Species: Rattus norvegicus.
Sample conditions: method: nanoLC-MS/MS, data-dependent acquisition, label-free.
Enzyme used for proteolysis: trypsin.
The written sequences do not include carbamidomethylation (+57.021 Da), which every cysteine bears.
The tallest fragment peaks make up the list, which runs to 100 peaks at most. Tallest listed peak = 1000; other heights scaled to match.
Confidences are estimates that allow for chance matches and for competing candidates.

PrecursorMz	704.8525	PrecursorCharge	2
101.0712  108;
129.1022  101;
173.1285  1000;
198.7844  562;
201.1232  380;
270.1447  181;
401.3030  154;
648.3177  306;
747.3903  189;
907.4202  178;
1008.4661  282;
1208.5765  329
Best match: TVSLTCVGDELSK 0.90
Mass error: -0.8 ppm | Intensity explained: 78% | Bond coverage: 5 of 12 | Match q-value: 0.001 | From protein: Ig-like domain-containing protein (A0ABK0M0X0) | Residues: 17-29 | Termini: one end was not made by the enzyme | Residues whose order the peaks leave open: T1-V2, S3-L4, G8-K13
Labelled peaks:
129.1022: y1-H2O
173.1285: a2
201.1232: b2
270.1447: b3-H2O
648.3177: y6
747.3903: y7
907.4202: y8
1008.4661: y9
1208.5765: y11